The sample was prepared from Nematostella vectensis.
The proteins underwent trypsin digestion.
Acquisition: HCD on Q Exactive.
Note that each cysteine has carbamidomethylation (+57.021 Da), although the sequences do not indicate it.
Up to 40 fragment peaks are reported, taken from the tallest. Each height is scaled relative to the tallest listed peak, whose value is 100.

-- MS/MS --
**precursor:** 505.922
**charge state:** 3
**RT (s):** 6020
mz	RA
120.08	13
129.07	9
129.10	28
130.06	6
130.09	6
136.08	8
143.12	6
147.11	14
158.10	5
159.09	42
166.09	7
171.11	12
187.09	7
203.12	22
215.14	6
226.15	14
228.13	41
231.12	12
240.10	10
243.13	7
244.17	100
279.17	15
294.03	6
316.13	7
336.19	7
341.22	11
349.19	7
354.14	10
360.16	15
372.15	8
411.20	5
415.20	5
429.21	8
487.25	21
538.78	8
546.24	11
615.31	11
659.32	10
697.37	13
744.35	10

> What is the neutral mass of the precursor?
1514.744 Da, obtained as 3 × (m/z − 1.00728).

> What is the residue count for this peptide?
13 residues.

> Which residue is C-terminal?
K, lysine.

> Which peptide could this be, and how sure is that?
1. MVEWLLEQGADPK - confident

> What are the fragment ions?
[(147.11, "y1"), (244.17, "y2"), (487.25, "y5"), (615.31, "y6"), (744.35, "y7"), (231.12, "b2"), (360.16, "b3"), (546.24, "b4"), (659.32, "b5"), (129.10, "y1-H2O"), (130.09, "y1-NH3"), (226.15, "y2-H2O"), (203.12, "a2"), (129.07, "int(GA)"), (215.14, "int(LE-CO)"), (243.13, "int(LE)"), (316.13, "int(EW)"), (372.15, "int(QGAD)"), (411.20, "int(EWL-H2O)"), (415.20, "int(VEW)"), (429.21, "int(EWL)"), (159.09, "Imm-W")]

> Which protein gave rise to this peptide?
Myotrophin (NEMVEDRAFT_v1g242297, A7S233), residues 82 to 94.

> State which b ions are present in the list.
b2, b3, b4 and b5.

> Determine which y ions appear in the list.
y1, y2, y5, y6 and y7.